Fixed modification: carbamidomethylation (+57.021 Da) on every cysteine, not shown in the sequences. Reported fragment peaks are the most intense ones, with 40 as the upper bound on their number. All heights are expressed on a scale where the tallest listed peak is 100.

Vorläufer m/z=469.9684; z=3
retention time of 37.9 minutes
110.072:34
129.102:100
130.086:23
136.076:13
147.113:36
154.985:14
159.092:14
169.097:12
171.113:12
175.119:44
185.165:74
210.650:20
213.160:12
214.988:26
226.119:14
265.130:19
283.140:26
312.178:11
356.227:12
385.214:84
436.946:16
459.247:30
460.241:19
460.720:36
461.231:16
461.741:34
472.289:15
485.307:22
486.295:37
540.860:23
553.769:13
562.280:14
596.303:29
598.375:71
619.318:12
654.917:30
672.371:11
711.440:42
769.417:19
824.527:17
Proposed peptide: VIDKKLPKPLEK
Confidence: 99%
Modified residues: none | Elemental formula: C66H118N16O17 | Share of listed intensity explained: 47% | From protein: G2/mitotic-specific cyclin-B1 (CCNB1, P14635) | Taxon: Homo sapiens | Residues whose order the peaks leave open: P7-K8, P9-E11
Fragment assignments: y1-18 = 129.10, y1-17 = 130.09, y1 = 147.11, a2 = 185.17, b2 = 213.16, y6(2+) = 356.23, y11(3+) = 436.95, int(IDKK) = 485.31, y4 = 486.30, y9(2+) = 540.86, y10(2+) = 598.38, y11(2+) = 654.92, y6 = 711.44, y7 = 824.53

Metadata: Sample organism: Homo sapiens. Sample conditions: material: cultured breast cancer cells. The peptides result from digestion with trypsin. Fragmentation was done with HCD.